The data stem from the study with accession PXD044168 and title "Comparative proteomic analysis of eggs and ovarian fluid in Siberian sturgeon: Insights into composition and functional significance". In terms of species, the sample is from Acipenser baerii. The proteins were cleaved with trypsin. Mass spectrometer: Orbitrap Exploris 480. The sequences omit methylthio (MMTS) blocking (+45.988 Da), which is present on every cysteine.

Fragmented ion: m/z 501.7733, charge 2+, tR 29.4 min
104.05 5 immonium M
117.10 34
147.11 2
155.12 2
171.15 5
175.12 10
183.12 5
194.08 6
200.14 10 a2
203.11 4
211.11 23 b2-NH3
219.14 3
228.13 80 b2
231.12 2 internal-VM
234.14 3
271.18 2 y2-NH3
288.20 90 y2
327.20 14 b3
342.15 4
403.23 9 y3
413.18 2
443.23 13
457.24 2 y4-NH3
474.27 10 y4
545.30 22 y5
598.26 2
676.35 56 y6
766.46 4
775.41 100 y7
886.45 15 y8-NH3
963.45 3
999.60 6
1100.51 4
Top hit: VQVMAAN[Deamidated]LR [99%]
Molecular formula: C42H75N13O13S
Backbone bonds with an ion: 6 of 8
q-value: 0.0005